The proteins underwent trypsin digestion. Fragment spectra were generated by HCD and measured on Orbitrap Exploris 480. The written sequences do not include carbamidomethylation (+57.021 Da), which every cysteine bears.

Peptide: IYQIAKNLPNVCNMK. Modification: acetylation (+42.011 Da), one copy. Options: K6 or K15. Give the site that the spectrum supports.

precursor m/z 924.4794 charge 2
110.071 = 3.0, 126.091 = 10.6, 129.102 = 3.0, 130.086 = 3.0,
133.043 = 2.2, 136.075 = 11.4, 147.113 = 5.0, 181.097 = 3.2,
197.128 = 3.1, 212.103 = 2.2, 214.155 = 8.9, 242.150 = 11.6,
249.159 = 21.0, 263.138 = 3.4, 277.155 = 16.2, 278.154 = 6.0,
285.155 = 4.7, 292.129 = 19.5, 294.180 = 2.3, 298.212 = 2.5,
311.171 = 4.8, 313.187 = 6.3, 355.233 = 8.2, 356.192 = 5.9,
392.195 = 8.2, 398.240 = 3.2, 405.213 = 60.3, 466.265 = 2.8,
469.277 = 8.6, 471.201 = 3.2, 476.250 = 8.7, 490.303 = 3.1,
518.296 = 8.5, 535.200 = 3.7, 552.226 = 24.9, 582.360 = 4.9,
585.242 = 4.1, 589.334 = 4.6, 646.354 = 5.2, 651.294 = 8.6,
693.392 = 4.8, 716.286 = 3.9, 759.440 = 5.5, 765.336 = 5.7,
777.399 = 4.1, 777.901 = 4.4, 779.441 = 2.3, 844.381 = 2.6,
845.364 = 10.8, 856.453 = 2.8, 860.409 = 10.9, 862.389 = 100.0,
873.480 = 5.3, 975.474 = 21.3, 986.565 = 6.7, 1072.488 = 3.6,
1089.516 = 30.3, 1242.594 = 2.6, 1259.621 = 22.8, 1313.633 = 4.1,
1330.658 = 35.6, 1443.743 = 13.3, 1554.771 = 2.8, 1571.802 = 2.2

Site: K6. Peptide: IYQIAK[+42.0106]NLPNVCNMK. K6 accounts for y4 at 552.226, y7 at 862.389 and y9 at 1089.516, which K15 cannot do.

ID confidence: good
Explained peaks: 126.091 -> imm K(ac)-NH3; 129.102 -> y1-H2O; 130.086 -> y1-NH3; 133.043 -> imm C(cam); 136.075 -> imm Y; 147.113 -> y1; 212.103 -> internal PN; 214.155 -> internal QI-CO; 242.150 -> internal QI; 249.159 -> a2; 277.155 -> b2; 278.154 -> y2; 285.155 -> internal K[+42.0106]N; 292.129 -> internal YQ; 311.171 -> internal PNV; 313.187 -> internal QIA; 355.233 -> internal IAK[+42.0106]; 356.192 -> internal AK[+42.0106]N; 392.195 -> y3; 398.240 -> internal K[+42.0106]NL; 405.213 -> b3; 469.277 -> internal IAK[+42.0106]N; 471.201 -> internal PNVC; 476.250 -> internal YQIA; 490.303 -> a4; 518.296 -> b4; 535.200 -> y4-NH3; 552.226 -> y4; 585.242 -> internal PNVCN; 589.334 -> b5; 651.294 -> y5; 716.286 -> internal PNVCNM; 759.440 -> b6; 765.336 -> y6; 845.364 -> y7-NH3; 856.453 -> b7-NH3; 862.389 -> y7; 873.480 -> b7; 975.474 -> y8; 986.565 -> b8; 1072.488 -> y9-NH3; 1089.516 -> y9; 1242.594 -> y10-NH3; 1259.621 -> y10; 1313.633 -> y11-NH3; 1330.658 -> y11; 1443.743 -> y12; 1554.771 -> y13-NH3; 1571.802 -> y13